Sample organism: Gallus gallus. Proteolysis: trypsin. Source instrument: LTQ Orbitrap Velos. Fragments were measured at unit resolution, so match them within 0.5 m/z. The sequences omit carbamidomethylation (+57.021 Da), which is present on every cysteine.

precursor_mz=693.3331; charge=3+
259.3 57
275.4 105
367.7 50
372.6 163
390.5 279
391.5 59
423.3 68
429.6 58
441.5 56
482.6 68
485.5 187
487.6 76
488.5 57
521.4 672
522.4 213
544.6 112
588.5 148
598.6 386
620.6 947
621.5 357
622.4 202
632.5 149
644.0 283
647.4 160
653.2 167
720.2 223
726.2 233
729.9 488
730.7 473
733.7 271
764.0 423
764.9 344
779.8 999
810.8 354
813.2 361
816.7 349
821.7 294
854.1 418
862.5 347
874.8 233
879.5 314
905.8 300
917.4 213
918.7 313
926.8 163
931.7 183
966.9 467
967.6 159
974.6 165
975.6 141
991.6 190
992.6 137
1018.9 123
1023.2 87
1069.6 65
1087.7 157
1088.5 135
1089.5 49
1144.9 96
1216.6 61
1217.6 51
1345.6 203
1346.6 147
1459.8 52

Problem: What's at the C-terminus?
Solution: Residue: lysine (K).

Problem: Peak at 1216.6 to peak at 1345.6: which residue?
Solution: The residue matching the gap of 129.0 is glutamate (E), residue mass 129.0.

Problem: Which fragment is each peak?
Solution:
m/z 275.4: y3
m/z 367.7: y7^2
m/z 390.5: y4
m/z 391.5: y4 iso1
m/z 441.5: b4-H2O
m/z 487.6: y9-H2O^2
m/z 521.4: y5
m/z 522.4: y5 iso1
m/z 588.5: b5
m/z 620.6: y6
m/z 621.5: y6 iso1
m/z 647.4: a6
m/z 729.9: b13^2
m/z 733.7: y7
m/z 779.8: b14^2
m/z 810.8: y15^2
m/z 862.5: y8
m/z 917.4: b8
m/z 918.7: y17^2
m/z 966.9: b18^2
m/z 974.6: b9
m/z 991.6: y9
m/z 992.6: y9 iso1
m/z 1069.6: b10-H2O
m/z 1087.7: b10
m/z 1088.5: b10 iso1
m/z 1216.6: b11
m/z 1217.6: b11 iso1
m/z 1345.6: b12
m/z 1346.6: b12 iso1

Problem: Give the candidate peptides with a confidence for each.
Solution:
#1 ELSEESLEGLEEIVMDGAK, 99%

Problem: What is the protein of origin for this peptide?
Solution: Nucleolar protein 56 (RCJMB04_2i9, Q5ZMD0), residues 222 to 240; number of other genes with the same peptide: 1.

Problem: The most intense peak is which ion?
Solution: Ion b14^2 is the peak at m/z 779.8: the first 14 residues (ELSEESLEGLEEIV), charge 2+.